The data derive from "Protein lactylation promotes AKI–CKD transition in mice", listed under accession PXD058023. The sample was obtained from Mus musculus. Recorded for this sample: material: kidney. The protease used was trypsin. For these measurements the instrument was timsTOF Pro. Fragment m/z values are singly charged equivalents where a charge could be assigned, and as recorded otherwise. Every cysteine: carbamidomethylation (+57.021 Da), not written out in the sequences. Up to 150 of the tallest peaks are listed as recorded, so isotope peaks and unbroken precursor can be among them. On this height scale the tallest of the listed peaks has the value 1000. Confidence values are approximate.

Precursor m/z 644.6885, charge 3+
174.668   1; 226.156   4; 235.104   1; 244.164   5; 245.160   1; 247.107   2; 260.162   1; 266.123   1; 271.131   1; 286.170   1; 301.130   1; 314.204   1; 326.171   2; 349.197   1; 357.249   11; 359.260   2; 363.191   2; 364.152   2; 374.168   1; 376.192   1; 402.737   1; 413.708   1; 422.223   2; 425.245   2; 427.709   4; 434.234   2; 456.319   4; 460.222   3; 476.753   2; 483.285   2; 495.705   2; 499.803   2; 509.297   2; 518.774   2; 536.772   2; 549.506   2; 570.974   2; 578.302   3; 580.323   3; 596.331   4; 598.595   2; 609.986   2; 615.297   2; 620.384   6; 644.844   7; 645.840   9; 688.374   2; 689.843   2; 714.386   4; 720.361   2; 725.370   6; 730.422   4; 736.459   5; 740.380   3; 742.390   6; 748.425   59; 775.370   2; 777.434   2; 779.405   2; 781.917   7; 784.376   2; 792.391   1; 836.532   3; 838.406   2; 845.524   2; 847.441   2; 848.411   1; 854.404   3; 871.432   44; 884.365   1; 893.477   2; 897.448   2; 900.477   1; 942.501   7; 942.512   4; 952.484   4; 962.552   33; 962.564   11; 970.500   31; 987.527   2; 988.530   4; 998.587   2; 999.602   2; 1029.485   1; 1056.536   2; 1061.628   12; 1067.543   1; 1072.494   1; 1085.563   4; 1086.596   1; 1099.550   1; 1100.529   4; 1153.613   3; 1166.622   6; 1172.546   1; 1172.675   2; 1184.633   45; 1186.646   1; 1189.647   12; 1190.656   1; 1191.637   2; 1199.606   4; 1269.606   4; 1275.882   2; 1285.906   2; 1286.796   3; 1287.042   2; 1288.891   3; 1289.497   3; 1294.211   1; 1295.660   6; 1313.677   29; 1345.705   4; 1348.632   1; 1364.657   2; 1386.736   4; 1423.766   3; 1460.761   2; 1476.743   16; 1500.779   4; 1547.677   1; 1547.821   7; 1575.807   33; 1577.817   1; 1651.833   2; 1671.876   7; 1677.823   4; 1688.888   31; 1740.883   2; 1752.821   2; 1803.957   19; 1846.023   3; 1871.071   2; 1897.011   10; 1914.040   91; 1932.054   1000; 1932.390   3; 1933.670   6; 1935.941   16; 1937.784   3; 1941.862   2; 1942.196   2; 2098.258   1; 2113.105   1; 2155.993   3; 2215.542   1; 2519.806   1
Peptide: KIEHSFEVK[hydroxyisobutyryl]EYVLPK
Certainty: very likely
Other candidates: none in contention
Theoretical neutral mass: 1931.0404 Da
Explained intensity: 78%
Bonds covered: 10 of 14
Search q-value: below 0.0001
Measured neutral mass: 1931.044 Da
Annotation:
226.16  y2-H2O
244.16  y2
357.25  y3
364.15  int SFE
427.71  b7-NH3²⁺
456.32  y4
476.75  b8-H2O²⁺
725.37  b6-NH3
742.39  b6
748.43  y6
779.41  b12-H2O²⁺
854.40  b7-NH3
871.43  b7
893.48  b14²⁺
942.50  a8
952.48  b8-H2O
962.55  y7
970.50  b8
1061.63  y8
1166.62  b9-H2O
1184.63  b9
1295.66  b10-H2O
1313.68  b10
1476.74  b11
1547.82  a12
1575.81  b12
1671.88  b13-NH3
1688.89  b13
1803.96  y14
1932.05  precursor